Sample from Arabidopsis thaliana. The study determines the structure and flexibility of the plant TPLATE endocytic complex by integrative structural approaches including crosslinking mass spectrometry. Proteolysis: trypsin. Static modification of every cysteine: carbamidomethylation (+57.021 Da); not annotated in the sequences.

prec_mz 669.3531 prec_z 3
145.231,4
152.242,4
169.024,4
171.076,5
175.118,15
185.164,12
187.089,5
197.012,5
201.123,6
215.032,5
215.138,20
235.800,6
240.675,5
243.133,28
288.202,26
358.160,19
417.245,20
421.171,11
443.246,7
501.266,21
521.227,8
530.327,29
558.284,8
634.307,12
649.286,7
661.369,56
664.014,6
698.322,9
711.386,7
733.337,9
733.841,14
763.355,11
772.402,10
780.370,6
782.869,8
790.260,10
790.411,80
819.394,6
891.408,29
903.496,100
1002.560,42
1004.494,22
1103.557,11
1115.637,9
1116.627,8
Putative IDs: {"LEDLYEQIVLEMIELR": "secure, 99%"}
Calculated monoisotopic mass: 2005.0442 Da | Precursor error: -3.3 ppm | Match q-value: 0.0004 | Order not shown by the fragments: L1-E2, L4-Y5
Identified fragments:
y7: 903.496
y6: 790.411
y5: 661.369
y8: 1002.560
b7: 891.408
y4: 530.327
b2: 243.133
y2: 288.202
b8: 1004.494
a2: 215.138
y3: 417.245
b3: 358.160
y1: 175.118
b5: 634.307
b6: 763.355
b9: 1103.557
internal-YEQ: 421.171
y6-H2O: 772.402
y9: 1115.637
internal-EDLY: 521.227
y7-H2O^2: 443.246